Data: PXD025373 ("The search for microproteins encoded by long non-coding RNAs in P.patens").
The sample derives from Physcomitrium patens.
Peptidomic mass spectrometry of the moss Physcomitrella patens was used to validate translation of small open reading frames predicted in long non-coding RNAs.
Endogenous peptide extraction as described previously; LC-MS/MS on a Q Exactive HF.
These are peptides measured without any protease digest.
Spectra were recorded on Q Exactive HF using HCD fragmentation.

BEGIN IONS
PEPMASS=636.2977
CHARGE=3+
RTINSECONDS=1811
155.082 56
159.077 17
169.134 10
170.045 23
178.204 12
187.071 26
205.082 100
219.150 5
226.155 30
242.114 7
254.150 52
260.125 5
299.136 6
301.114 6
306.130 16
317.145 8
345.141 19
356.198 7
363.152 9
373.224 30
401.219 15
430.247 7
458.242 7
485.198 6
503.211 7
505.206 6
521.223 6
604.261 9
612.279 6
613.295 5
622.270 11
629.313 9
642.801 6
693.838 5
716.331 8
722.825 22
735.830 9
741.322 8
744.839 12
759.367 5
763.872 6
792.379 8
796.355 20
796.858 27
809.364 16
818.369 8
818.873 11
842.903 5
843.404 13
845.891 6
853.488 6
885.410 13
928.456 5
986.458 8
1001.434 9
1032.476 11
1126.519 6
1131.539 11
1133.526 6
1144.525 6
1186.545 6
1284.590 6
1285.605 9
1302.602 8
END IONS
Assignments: 155.08: b2+ | 159.08: TG internal | 187.07: y2-H2O+ | 205.08: y2+ | 226.16: a3+ | 242.11: TGT-H2O internal | 254.15: b3+ | 260.13: TGT internal | 301.11: GNE internal | 306.13: y3+ | 317.15: TGTG internal | 345.14: y4-H2O+ | 363.15: y4+ | 373.22: a4+ | 401.22: b4+ | 430.25: a5+ | 458.24: b5+ | 503.21: y6-H2O+ | 521.22: y6+ | 604.26: y7-H2O+ | 612.28: b7-NH3+ | 622.27: y7+ | 629.31: b7+ | 693.84: b15++ | 716.33: y16-H2O++ | 741.32: b8-NH3+ | 744.84: y17-H2O++ | 763.87: b17-H2O++ | 792.38: b18-H2O++ | 818.37: y18-H2O++ | 818.87: y18-H2O++ 13C | 842.90: b19-H2O++ | 1001.43: b11+ | 1131.54: y13-H2O+ | 1186.55: b13+
Ranking:
- GPVFGGNEGADKGVTGTGTGE: firm, 99%
Modifications: none; Chemical formula: C79H123N23O32; Calculated mass: 1905.8704 Da; Bond coverage: 12 of 20; Protein match: Uncharacterized protein (PHYPA_003383, A0A2K1L3H9); Measured neutral mass: 1905.871 Da